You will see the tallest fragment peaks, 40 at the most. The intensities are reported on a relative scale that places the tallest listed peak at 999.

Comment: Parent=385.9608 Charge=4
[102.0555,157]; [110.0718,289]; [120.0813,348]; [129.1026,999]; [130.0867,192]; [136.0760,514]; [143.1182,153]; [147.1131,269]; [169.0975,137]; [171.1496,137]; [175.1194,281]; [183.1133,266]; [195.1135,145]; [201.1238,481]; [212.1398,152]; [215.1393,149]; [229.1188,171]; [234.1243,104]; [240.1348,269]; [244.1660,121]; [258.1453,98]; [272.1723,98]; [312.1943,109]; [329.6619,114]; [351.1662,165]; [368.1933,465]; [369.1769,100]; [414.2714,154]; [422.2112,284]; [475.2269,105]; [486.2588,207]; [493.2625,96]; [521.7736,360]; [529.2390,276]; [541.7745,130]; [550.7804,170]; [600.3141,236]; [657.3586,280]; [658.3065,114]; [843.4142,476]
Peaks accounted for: imm E = 102.0555 | y(1) = 175.1194 | a(2) = 215.1393 | y(2) = 272.1723 | y(6)^2 = 422.2112 | y(7)^2 = 486.2588 | y(8)-H2O^2 = 541.7745 | y(8)^2 = 550.7804 | y(9)^2 = 600.3141 | y(6) = 843.4142
Candidate: IEVVEKPEK[+57.0215]C[+57.0215]PR (0.65); or IEVVEKPE[+57.0215]KC[+57.0215]PR (0.05)
The site of the modification is ambiguous.
Observed mass: 1539.814 Da

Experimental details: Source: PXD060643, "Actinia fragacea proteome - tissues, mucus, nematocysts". Sample source (organism): Actinia fragacea. The sample: extract: SDT buffer protein extract, trypsin digest. Digested with trypsin. Instrument: Q Exactive HF; fragmentation: HCD.